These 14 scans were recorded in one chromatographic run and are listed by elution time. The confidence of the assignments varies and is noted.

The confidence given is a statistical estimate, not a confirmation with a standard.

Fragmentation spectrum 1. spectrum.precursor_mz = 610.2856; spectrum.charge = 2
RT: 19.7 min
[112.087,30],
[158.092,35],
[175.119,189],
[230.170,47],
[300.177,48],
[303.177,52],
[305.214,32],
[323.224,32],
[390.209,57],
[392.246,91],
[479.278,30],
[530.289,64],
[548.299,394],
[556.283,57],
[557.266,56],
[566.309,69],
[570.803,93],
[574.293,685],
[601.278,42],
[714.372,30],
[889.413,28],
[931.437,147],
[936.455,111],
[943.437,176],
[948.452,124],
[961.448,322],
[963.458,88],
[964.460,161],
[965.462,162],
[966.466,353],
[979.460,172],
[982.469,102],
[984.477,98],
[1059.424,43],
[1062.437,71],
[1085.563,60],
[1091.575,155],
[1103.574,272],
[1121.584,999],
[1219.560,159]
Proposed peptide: [TMTpro]-SSS[Phospho]PSSQR
Assignment confidence: very strong
Mods: a TMTpro tag on the N-terminus and phosphorylation on S3 | Theoretical neutral mass: 1218.5566 Da | Error: +0.0 ppm | Cleavages seen: 6 of 7
What each peak is:
m/z 175.119: y1
m/z 303.177: y2
m/z 390.209: y3
m/z 574.293: y5
m/z 392.246: b1
m/z 479.278: b2
m/z 158.092: y1-NH3
m/z 556.283: y5-H2O
m/z 557.266: y5-NH3
m/z 548.299: b3-H3PO4
m/z 601.278: parent-H2O++
m/z 1219.560: parent
m/z 112.087: imm R-NH3
m/z 305.214: cleaved tag

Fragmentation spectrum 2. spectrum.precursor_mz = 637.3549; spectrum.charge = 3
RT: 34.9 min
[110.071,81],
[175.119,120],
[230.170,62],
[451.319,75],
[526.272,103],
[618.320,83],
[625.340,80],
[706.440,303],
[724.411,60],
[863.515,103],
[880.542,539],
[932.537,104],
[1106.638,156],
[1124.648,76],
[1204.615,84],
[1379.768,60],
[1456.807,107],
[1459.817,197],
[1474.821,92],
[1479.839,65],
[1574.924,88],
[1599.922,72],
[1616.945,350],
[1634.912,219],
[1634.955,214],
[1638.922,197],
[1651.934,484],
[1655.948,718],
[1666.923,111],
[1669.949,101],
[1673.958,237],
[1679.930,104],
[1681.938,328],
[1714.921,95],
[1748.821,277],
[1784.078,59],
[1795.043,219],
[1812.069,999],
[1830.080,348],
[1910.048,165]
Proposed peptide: [TMTpro]-RRPPS[Phospho]PEPSAK[TMTpro]
Assignment confidence: strong
Mods: a TMTpro tag on the N-terminus, phosphorylation on S5 and a TMTpro tag on K11 | Theoretical neutral mass: 1909.0432 Da | Error: -0.2 ppm | Cleavages seen: 3 of 10
What each peak is:
m/z 451.319: y1
m/z 706.440: y4
m/z 932.537: y6
m/z 1204.615: b7
m/z 880.542: b5-H3PO4
m/z 1106.638: b7-H3PO4
m/z 1910.048: parent

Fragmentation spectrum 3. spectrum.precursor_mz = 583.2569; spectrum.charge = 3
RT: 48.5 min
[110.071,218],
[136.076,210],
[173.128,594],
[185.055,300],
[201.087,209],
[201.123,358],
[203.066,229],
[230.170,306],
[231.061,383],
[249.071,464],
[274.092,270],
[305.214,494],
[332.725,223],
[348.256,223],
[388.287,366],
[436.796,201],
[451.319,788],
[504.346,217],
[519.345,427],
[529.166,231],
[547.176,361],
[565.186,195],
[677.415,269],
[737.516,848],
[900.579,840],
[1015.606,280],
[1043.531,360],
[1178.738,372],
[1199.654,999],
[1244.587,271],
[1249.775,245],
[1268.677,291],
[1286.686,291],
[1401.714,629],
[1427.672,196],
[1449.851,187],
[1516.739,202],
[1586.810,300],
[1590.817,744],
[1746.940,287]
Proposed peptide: [TMTpro]-K[TMTpro]YDS[Phospho]DSDDD
Assignment confidence: strong
Close rivals: [TMTpro]-K[TMTpro]YDSDS[Phospho]DDD - very weak
The fragments leave the site open.
Mods: a TMTpro tag on the N-terminus, a TMTpro tag on K1 and phosphorylation on S4 | Theoretical neutral mass: 1746.7483 Da | Error: +0.4 ppm | Cleavages seen: 4 of 8
What each peak is (top candidate):
m/z 249.071: y2
m/z 737.516: b1
m/z 900.579: b2
m/z 1015.606: b3
m/z 231.061: y2-H2O
m/z 1199.654: b5-H3PO4
m/z 1286.686: b6-H3PO4
m/z 1401.714: b7-H3PO4
m/z 1516.739: b8-H3PO4
m/z 136.076: imm Y
m/z 305.214: cleaved tag

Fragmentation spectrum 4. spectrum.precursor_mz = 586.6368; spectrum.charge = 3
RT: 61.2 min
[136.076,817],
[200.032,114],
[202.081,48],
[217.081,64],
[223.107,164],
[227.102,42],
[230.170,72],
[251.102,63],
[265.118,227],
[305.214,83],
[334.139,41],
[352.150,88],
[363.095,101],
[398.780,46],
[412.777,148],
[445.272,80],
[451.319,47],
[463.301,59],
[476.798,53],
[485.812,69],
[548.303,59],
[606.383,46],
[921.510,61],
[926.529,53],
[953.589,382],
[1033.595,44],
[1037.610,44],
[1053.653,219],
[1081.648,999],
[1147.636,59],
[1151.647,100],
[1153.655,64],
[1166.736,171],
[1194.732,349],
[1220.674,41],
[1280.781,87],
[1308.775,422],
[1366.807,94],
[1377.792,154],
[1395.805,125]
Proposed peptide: [TMTpro]-SK[TMTpro]EQLNSYT[Phospho]
Assignment confidence: very strong
Mods: a TMTpro tag on the N-terminus, a TMTpro tag on K2 and phosphorylation on T9 | Theoretical neutral mass: 1756.8894 Da | Error: -0.5 ppm | Cleavages seen: 7 of 8
What each peak is:
m/z 200.032: y1
m/z 363.095: y2
m/z 412.777: b2++
m/z 953.589: b3
m/z 1081.648: b4
m/z 1194.732: b5
m/z 1308.775: b6
m/z 1395.805: b7
m/z 265.118: y2-H3PO4
m/z 352.150: y3-H3PO4
m/z 1377.792: b7-H2O
m/z 1053.653: a4
m/z 1166.736: a5
m/z 1280.781: a6
m/z 202.081: internal NS
m/z 223.107: internal SY-CO
m/z 251.102: internal SY
m/z 136.076: imm Y
m/z 305.214: cleaved tag

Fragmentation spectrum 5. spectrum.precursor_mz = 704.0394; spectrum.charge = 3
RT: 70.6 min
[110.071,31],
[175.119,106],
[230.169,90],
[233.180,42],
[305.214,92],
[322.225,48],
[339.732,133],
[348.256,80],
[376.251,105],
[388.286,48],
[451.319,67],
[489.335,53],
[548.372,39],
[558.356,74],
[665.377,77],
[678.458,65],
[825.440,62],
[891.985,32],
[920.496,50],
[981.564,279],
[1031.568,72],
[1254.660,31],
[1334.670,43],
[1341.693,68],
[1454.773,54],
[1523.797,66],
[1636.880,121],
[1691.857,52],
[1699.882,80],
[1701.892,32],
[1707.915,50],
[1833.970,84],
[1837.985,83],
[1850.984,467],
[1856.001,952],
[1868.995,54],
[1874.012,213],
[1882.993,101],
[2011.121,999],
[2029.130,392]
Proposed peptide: [TMTpro]-ALS[Phospho]LSSADSTDAK[TMTpro]R
Assignment confidence: very strong
Mods: a TMTpro tag on the N-terminus, phosphorylation on S3 and a TMTpro tag on K13 | Theoretical neutral mass: 2109.0964 Da | Error: -0.0 ppm | Cleavages seen: 8 of 13
What each peak is:
m/z 175.119: y1
m/z 678.458: y3
m/z 339.732: y3++
m/z 981.564: y6
m/z 1254.660: y9
m/z 1341.693: y10
m/z 1454.773: y11
m/z 376.251: b1
m/z 489.335: b2
m/z 1523.797: y12-H3PO4
m/z 1636.880: y13-H3PO4
m/z 558.356: b3-H3PO4
m/z 1031.568: b8-H3PO4
m/z 1334.670: b11-H3PO4
m/z 348.256: a1
m/z 305.214: cleaved tag

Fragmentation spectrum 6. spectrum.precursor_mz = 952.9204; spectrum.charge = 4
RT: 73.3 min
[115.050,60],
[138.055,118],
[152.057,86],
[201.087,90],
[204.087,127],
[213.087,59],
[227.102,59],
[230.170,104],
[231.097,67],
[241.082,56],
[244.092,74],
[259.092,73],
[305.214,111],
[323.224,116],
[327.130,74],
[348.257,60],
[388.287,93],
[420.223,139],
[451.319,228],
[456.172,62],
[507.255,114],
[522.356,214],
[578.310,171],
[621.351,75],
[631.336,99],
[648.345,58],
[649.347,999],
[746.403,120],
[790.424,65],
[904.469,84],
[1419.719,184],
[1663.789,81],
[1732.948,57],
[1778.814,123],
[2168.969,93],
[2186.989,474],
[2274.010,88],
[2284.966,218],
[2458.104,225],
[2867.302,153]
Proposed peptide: [TMTpro]-DGTAPPPQS[Phospho]PSSPGSGQDEDWSDEES[Phospho]PRK[TMTpro]
Assignment confidence: very weak
Close rivals: [TMTpro]-DGTAPPPQSPSS[Phospho]PGSGQDEDWSDEES[Phospho]PRK[TMTpro] - very weak; [TMTpro]-DGTAPPPQS[Phospho]PSSPGSGQDEDWS[Phospho]DEESPRK[TMTpro] - very weak; [TMTpro]-DGTAPPPQSPSSPGS[Phospho]GQDEDWSDEES[Phospho]PRK[TMTpro] - very weak
The fragments leave the site open.
What each peak is (top candidate):
m/z 451.319: y1
m/z 578.310: b3
m/z 649.347: b4
m/z 746.403: b5
m/z 1419.719: y9-H3PO4
m/z 1663.789: y11-H3PO4
m/z 1778.814: y12-H3PO4
m/z 2284.966: y17-H2O
m/z 631.336: b4-H2O
m/z 621.351: a4
m/z 231.097: internal EE-CO
m/z 241.082: internal EE-H2O
m/z 244.092: internal QD
m/z 259.092: internal EE
m/z 420.223: internal PPPQ
m/z 305.214: cleaved tag

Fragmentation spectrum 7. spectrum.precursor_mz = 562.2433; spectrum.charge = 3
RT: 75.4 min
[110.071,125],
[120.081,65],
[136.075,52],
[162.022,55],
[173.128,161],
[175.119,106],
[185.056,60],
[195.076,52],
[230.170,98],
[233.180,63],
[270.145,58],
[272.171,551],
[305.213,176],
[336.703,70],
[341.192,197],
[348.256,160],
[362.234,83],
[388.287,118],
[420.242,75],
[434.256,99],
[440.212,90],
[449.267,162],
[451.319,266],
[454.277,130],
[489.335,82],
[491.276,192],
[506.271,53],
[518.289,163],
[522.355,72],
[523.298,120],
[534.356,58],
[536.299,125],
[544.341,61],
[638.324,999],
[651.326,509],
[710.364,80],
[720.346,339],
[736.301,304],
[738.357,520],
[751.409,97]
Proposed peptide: [TMTpro]-GSSDSLDS[Phospho]LS[Phospho]PR
Assignment confidence: very strong
Mods: a TMTpro tag on the N-terminus, phosphorylation on S8 and phosphorylation on S10 | Theoretical neutral mass: 1683.7079 Da | Error: +0.1 ppm | Cleavages seen: 7 of 11
What each peak is:
m/z 175.119: y1
m/z 272.171: y2
m/z 362.234: b1
m/z 449.267: b2
m/z 536.299: b3
m/z 651.326: b4
m/z 738.357: b5
m/z 341.192: y3-H3PO4
m/z 454.277: y4-H3PO4
m/z 736.301: y6-H3PO4
m/z 518.289: b3-H2O
m/z 720.346: b5-H2O
m/z 710.364: a5
m/z 305.213: cleaved tag

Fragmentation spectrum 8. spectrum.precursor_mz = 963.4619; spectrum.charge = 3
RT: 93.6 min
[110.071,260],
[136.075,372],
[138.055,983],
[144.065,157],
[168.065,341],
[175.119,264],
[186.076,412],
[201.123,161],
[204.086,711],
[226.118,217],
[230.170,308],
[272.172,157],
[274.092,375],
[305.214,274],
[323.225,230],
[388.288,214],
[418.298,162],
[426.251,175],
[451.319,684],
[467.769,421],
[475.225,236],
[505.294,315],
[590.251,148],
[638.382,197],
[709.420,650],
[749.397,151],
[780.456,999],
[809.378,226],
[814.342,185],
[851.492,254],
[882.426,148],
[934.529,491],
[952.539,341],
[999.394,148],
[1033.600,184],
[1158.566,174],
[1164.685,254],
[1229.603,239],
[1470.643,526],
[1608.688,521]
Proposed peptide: [TMTpro]-GLYAAATVISS[Phospho]PSTEELSHDQGDR
Assignment confidence: moderate
Close rivals: [TMTpro]-GLYAAATVIS[Phospho]SPSTEELSHDQGDR - very weak
The fragments leave the site open.
What each peak is (top candidate):
m/z 175.119: y1
m/z 475.225: y4
m/z 590.251: y5
m/z 814.342: y7
m/z 1470.643: y13
m/z 638.382: b3
m/z 709.420: b4
m/z 780.456: b5
m/z 851.492: b6
m/z 952.539: b7
m/z 1164.685: b9
m/z 934.529: b7-H2O
m/z 1033.600: b8-H2O
m/z 201.123: internal TV
m/z 110.071: imm H
m/z 136.075: imm Y
m/z 305.214: cleaved tag

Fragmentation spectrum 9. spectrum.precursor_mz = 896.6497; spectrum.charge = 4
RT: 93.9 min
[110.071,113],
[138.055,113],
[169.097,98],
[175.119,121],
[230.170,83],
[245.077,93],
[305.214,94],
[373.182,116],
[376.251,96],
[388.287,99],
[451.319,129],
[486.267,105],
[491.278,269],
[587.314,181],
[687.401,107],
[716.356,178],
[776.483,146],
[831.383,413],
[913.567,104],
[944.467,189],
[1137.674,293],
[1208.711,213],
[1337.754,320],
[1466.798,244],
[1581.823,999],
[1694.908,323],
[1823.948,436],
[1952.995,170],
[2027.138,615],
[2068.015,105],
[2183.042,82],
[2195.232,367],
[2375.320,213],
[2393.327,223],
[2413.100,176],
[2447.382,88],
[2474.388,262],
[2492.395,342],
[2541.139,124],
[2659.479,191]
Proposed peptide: [TMTpro]-AEAEK[TMTpro]AEEDLEEDDDDELDETLS[Phospho]ER
Assignment confidence: very strong
Mods: a TMTpro tag on the N-terminus, a TMTpro tag on K5 and phosphorylation on S23 | Theoretical neutral mass: 3582.5755 Da | Error: -1.6 ppm | Cleavages seen: 13 of 24
What each peak is:
m/z 175.119: y1
m/z 376.251: b1
m/z 1137.674: b5
m/z 1208.711: b6
m/z 1337.754: b7
m/z 1466.798: b8
m/z 1581.823: b9
m/z 1694.908: b10
m/z 1823.948: b11
m/z 1952.995: b12
m/z 2068.015: b13
m/z 2183.042: b14
m/z 2413.100: b16
m/z 373.182: y3-H3PO4
m/z 486.267: y4-H3PO4
m/z 587.314: y5-H3PO4
m/z 716.356: y6-H3PO4
m/z 831.383: y7-H3PO4
m/z 944.467: y8-H3PO4
m/z 245.077: internal ED
m/z 305.214: cleaved tag

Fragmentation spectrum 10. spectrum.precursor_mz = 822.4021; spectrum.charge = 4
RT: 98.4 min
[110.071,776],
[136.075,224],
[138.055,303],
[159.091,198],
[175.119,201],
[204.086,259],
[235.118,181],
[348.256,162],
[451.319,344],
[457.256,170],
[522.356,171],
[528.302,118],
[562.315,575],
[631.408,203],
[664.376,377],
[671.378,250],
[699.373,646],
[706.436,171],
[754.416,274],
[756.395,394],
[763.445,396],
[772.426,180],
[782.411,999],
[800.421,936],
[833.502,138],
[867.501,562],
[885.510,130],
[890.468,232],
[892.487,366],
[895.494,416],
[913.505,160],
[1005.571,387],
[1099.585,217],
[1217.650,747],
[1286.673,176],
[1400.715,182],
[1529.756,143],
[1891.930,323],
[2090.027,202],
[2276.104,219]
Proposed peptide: [TMTpro]-EQHTIWPTPHQENS[Phospho]PDLEVYNVIR
Assignment confidence: very strong
Mods: a TMTpro tag on the N-terminus and phosphorylation on S14 | Theoretical neutral mass: 3285.5780 Da | Error: +0.4 ppm | Cleavages seen: 11 of 23
What each peak is:
m/z 175.119: y1
m/z 664.376: y5
m/z 763.445: y6
m/z 892.487: y7
m/z 1005.571: y8
m/z 1217.650: y10
m/z 562.315: b2
m/z 699.373: b3
m/z 800.421: b4
m/z 913.505: b5
m/z 457.256: b5++
m/z 1099.585: b6
m/z 1286.673: y11-H3PO4
m/z 1400.715: y12-H3PO4
m/z 1529.756: y13-H3PO4
m/z 1891.930: y16-H3PO4
m/z 2090.027: y18-H3PO4
m/z 2276.104: y19-H3PO4
m/z 782.411: b4-H2O
m/z 895.494: b5-H2O
m/z 671.378: a3
m/z 772.426: a4
m/z 885.510: a5
m/z 235.118: internal PH
m/z 110.071: imm H
m/z 136.075: imm Y
m/z 159.091: imm W

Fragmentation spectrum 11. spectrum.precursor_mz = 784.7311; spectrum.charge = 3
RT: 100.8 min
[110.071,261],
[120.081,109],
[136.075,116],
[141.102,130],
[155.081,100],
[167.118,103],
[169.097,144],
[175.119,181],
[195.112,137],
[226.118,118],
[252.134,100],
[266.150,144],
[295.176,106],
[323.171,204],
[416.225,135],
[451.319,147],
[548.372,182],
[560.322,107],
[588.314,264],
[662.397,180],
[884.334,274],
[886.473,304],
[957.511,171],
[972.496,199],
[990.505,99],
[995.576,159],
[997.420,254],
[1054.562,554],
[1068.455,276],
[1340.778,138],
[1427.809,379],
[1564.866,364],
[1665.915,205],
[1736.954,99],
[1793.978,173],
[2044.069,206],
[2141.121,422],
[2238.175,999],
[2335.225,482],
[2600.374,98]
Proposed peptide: [TMTpro]-LEAS[Phospho]TSDPLPAGGGSVLPGSR
Assignment confidence: weak
Close rivals: [TMTpro]-LEASTS[Phospho]DPLPAGGGSVLPGSR - very weak; [TMTpro]-LEAST[Phospho]SDPLPAGGGSVLPGSR - very weak
The fragments leave the site open.
What each peak is (top candidate):
m/z 175.119: y1
m/z 416.225: y4
m/z 886.473: y10
m/z 957.511: y11
m/z 1054.562: y12
m/z 990.505: b7-H3PO4

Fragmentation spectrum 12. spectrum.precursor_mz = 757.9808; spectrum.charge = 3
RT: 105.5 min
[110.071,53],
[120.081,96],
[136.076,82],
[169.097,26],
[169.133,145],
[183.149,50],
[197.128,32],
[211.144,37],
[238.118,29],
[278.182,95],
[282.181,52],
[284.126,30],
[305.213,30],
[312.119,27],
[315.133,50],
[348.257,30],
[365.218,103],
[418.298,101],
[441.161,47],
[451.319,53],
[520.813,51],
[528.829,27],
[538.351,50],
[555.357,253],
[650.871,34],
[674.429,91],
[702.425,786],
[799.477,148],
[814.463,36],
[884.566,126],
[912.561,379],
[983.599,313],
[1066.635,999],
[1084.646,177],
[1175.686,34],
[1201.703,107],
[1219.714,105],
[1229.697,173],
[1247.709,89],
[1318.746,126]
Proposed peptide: [Acetyl]-AESEAET[Phospho]PGT[Phospho]PGEFESK[TMTpro]
Assignment confidence: very weak
Close rivals: [Acetyl]-AES[Phospho]EAETPGT[Phospho]PGEFESK[TMTpro] - very weak; [Acetyl]-AES[Phospho]EAET[Phospho]PGTPGEFESK[TMTpro] - very weak
The fragments leave the site open.
What each peak is (top candidate):
m/z 451.319: y1
m/z 538.351: y2
m/z 814.463: y4
m/z 312.119: b3-H2O
m/z 441.161: b4-H2O
m/z 120.081: imm F
m/z 305.213: cleaved tag

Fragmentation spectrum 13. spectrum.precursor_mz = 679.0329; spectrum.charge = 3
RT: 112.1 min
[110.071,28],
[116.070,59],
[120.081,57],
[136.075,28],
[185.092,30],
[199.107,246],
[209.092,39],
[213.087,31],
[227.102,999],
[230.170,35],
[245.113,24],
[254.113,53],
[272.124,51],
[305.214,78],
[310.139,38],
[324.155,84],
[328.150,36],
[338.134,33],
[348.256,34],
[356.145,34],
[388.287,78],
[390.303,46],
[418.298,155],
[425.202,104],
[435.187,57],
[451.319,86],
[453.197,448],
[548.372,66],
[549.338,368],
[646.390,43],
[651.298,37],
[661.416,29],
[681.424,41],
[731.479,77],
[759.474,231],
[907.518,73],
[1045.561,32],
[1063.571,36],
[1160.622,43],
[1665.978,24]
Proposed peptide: [TMTpro]-IMPIPETFK[TMTpro]SS[Phospho]P
Assignment confidence: moderate
Close rivals: [TMTpro]-IMPIPETFK[TMTpro]S[Phospho]SP - very weak; [TMTpro]-IMPIPET[Phospho]FK[TMTpro]SSP - very weak
The fragments leave the site open.
What each peak is (top candidate):
m/z 116.070: y1
m/z 418.298: b1
m/z 549.338: b2
m/z 646.390: b3
m/z 759.474: b4
m/z 1665.978: b9
m/z 185.092: y2-H3PO4
m/z 272.124: y3-H3PO4
m/z 390.303: a1
m/z 731.479: a4
m/z 310.139: internal PET-H2O
m/z 328.150: internal PET
m/z 681.424: internal TFK[TMTpro]
m/z 907.518: internal PETFK[TMTpro]
m/z 120.081: imm F
m/z 305.214: cleaved tag

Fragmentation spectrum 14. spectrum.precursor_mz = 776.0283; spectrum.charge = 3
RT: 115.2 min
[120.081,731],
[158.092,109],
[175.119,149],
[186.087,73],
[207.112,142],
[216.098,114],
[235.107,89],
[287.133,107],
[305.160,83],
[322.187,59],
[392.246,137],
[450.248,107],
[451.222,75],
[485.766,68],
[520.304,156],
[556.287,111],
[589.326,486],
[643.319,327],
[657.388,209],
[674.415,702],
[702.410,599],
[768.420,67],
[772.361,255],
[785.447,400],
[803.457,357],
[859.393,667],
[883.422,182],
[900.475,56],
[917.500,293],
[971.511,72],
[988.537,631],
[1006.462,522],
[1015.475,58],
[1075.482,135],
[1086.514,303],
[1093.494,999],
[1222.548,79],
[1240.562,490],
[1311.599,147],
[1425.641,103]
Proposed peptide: [TMTpro]-SQS[Phospho]LTNAFSFSESSFFR
Assignment confidence: very strong
Mods: a TMTpro tag on the N-terminus and phosphorylation on S3 | Theoretical neutral mass: 2325.0639 Da | Error: -0.4 ppm | Cleavages seen: 13 of 16
What each peak is:
m/z 175.119: y1
m/z 322.187: y2
m/z 556.287: y4
m/z 643.319: y5
m/z 772.361: y6
m/z 859.393: y7
m/z 1006.462: y8
m/z 1093.494: y9
m/z 1240.562: y10
m/z 1311.599: y11
m/z 1425.641: y12
m/z 392.246: b1
m/z 520.304: b2
m/z 1015.475: b6
m/z 1086.514: b7
m/z 158.092: y1-NH3
m/z 305.160: y2-NH3
m/z 1075.482: y9-H2O
m/z 1222.548: y10-H2O
m/z 589.326: b3-H3PO4
m/z 702.410: b4-H3PO4
m/z 803.457: b5-H3PO4
m/z 883.422: b5-H2O
m/z 917.500: b6-H3PO4
m/z 988.537: b7-H3PO4
m/z 186.087: internal NA
m/z 207.112: internal FS-CO
m/z 216.098: internal TN
m/z 235.107: internal FS
m/z 287.133: internal TNA
m/z 120.081: imm F

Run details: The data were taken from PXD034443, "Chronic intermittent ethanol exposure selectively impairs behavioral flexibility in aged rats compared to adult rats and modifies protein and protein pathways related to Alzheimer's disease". The material is from Rattus norvegicus. Proteolytic enzyme: trypsin. Run on Q Exactive HF.